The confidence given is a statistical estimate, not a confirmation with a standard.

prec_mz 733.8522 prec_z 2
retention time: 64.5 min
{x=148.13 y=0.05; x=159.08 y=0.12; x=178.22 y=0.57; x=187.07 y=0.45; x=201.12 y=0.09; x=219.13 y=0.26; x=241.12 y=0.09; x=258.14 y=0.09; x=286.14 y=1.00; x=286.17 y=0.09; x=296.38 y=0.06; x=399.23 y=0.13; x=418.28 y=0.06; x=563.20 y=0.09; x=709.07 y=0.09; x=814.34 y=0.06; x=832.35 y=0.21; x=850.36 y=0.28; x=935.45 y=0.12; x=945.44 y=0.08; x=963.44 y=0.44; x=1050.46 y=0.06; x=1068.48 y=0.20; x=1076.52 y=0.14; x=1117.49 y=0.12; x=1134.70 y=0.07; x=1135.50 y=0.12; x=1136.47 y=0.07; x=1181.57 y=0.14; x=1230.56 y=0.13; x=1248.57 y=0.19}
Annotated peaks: y2+ (219.13), y8+ (1068.48), y9+ (1181.57), b2+ (187.07), b3+ (286.14), b4+ (399.23), b9+ (1135.50), b10+ (1248.57), y2-H2O+ (201.12), b9-H2O+ (1117.49), b10-H2O+ (1230.56), a2+ (159.08), a3+ (258.14)
Peptide call: DAVIK[+114.0429]C[+57.0215]C[+57.0215]SSLLS
Estimated confidence: high, 90%
Next best: none
Share of listed intensity explained: 53%
Observed mass: 1465.690 Da
Residues the ladder does not order: D1-A2, K5-S9, L11-S12

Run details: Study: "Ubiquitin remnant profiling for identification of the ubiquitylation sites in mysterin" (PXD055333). In terms of species, the sample is from Homo sapiens. Digested with trypsin. Acquisition: HCD on Orbitrap Fusion Lumos.